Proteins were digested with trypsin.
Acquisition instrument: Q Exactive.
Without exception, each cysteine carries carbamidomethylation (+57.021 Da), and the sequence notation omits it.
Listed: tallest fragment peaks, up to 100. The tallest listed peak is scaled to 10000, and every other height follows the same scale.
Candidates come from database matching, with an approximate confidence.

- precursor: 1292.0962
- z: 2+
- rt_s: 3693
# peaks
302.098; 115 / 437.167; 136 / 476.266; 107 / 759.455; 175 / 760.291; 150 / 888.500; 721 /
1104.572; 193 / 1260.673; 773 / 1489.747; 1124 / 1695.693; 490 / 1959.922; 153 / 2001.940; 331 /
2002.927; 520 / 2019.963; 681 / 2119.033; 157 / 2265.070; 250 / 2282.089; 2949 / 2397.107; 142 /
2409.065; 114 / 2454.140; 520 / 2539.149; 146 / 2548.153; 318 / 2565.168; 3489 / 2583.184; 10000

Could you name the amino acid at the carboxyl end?
That is arginine (R).

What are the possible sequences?
EGDYVPFGNDNDRTDELAVMVAR (very strong)

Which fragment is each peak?
476.266 is y4 | 759.455 is y7 +LAV | 888.500 is y8 +E | 1104.572 is y10 +TD | 1260.673 is y11 +R | 1489.747 is y13 +ND | 2019.963 is y18 | 2119.033 is y19 +V | 2282.089 is y20 +Y | 2397.107 is y21 +D | 2454.140 is y22 +G | 302.098 is b3 +EGD | 1695.693 is b15 | 2409.065 is b22 | 2001.940 is y18-18 | 2002.927 is y18-17 | 2265.070 is y20-17 | 2583.184 is parent

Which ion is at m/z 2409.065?
m/z 2409.065 is due to b22, that is, the first 22 residues (EGDYVPFGNDNDRTDELAVMVA), charge 1+.